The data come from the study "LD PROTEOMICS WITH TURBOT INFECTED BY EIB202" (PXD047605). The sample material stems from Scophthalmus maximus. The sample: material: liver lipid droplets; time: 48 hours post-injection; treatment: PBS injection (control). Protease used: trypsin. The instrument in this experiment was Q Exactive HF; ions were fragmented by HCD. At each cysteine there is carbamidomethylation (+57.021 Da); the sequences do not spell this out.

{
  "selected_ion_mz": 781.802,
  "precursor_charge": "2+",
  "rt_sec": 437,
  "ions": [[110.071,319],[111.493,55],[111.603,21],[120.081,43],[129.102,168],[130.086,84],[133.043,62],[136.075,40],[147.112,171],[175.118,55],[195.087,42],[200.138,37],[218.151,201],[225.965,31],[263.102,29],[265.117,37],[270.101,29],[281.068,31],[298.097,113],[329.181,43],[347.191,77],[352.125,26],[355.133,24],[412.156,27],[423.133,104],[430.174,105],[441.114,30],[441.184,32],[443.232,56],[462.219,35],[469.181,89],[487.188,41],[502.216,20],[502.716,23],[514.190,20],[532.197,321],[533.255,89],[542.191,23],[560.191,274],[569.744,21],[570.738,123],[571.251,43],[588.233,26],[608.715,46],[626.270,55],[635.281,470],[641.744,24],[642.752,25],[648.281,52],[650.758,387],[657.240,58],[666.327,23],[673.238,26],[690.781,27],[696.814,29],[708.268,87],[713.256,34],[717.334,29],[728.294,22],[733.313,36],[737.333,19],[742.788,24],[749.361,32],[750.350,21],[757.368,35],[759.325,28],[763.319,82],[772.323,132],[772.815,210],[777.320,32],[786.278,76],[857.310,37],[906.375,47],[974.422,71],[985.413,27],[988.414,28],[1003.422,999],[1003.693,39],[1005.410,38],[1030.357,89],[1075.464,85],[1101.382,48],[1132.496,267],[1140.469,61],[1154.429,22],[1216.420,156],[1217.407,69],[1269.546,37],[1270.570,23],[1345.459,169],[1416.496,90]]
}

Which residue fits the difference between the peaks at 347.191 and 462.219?
The gap comes to 115.028. The residue that fits is aspartate (D), residue mass 115.027.

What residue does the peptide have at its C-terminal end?
K (lysine).

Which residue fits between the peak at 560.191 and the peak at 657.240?
The separation is 97.049, consistent with proline (P) at residue mass 97.053.

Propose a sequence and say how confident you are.
FDCHPEEDADEAK - high

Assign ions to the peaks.
147.11 (y1), 218.15 (y2), 347.19 (y3), 462.22 (y4), 533.26 (y5), 648.28 (y6), 777.32 (y7), 906.38 (y8), 1003.42 (y9), 502.22 (y9^2), 1140.47 (y10), 570.74 (y10^2), 650.76 (y11^2), 708.27 (y12^2), 263.10 (b2), 423.13 (b3), 560.19 (b4), 657.24 (b5), 786.28 (b6), 1030.36 (b8), 1101.38 (b9), 1216.42 (b10), 608.72 (b10^2), 1345.46 (b11), 673.24 (b11^2), 1416.50 (b12), 129.10 (y1-18), 130.09 (y1-17), 200.14 (y2-18), 329.18 (y3-18), 759.33 (y7-18), 985.41 (y9-18), 641.74 (y11-18^2), 532.20 (a4), 270.10 (int. CH-28), 298.10 (int. CH), 110.07 (imm. H), 120.08 (imm. F), 133.04 (imm. C(cam)), 502.72 (y9^2 iso1)
Further peaks fit a co-eluting peptide: YEHGTGCWQGPNR (2+), giving 175.12 (y1), 430.17 (b3), 443.23 (y4), 757.37 (y6), 974.42 (y8), 1075.46 (y9), 1132.50 (y10), 1269.55 (y11)